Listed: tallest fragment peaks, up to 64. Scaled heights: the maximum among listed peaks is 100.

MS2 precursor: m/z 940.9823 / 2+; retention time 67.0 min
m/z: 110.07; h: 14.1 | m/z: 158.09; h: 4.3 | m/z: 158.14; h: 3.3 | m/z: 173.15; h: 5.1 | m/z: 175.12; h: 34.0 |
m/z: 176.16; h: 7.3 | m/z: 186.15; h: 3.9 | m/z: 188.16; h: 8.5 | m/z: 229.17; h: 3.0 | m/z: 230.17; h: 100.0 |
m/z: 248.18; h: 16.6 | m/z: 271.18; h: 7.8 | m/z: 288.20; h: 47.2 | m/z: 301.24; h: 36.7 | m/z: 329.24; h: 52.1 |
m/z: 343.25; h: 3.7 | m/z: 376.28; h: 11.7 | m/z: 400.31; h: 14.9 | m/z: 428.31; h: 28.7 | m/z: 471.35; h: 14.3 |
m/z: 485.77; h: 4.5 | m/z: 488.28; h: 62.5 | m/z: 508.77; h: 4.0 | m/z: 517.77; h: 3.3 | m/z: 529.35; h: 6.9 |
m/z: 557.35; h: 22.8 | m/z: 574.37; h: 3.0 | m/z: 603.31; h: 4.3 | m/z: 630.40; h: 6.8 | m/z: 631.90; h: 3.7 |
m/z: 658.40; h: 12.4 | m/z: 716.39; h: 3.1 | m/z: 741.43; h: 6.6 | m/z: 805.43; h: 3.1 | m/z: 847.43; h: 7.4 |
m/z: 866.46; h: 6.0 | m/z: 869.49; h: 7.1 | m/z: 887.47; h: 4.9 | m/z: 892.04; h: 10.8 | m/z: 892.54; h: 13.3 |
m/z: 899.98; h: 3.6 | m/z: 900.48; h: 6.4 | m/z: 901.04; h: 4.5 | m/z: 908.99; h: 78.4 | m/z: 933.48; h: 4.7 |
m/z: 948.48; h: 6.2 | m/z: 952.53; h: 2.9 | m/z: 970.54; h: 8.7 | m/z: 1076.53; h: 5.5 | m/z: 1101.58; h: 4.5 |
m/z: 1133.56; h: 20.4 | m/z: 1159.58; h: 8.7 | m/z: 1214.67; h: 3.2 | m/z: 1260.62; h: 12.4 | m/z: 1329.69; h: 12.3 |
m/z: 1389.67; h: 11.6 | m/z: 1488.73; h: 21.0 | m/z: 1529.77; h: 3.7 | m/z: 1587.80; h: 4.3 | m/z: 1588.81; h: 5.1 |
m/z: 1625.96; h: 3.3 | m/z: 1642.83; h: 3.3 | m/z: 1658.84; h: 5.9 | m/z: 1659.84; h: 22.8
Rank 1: [TMT6plex]-VVETM[Oxidation]QTMLDAEIR
Conf.: 99%
PTMs: a TMT 6/10/11-plex tag on the N-terminus and oxidation on M5 | Theoretical neutral mass: 1879.9586 Da | Explained intensity: 73% | Order not shown by the fragments: A11-E12
What each peak is:
175.12,y1+
288.20,y2+
488.28,y4+
603.31,y5+
716.39,y6+
847.43,y7+
948.48,y8+
1076.53,y9+
329.24,b1+
428.31,b2+
557.35,b3+
658.40,b4+
805.43,b5+
158.09,y1-NH3+
271.18,y2-NH3+
1159.58,y10-CH4SO+
1260.62,y11-CH4SO+
1389.67,y12-CH4SO+
1488.73,y13-CH4SO+
741.43,b5-CH4SO+
869.49,b6-CH4SO+
970.54,b7-CH4SO+
1101.58,b8-CH4SO+
1214.67,b9-CH4SO+
1329.69,b10-CH4SO+
1529.77,b12-CH4SO+
301.24,a1+
400.31,a2+
529.35,a3+
630.40,a4+
908.99,prec-CH4SO++
230.17,tag ion

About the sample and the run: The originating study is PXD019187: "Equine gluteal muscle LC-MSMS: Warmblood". The sample comes from Equus caballus. Sample details: strain: Warmblood; material: gluteus medius muscle; mixed groups: myofibrillar myopathy and control horses in one TMT10 set; extract: RIPA buffer protein extract, tryptic peptides. Proteins were digested with trypsin. Instrument of acquisition: Q Exactive HF.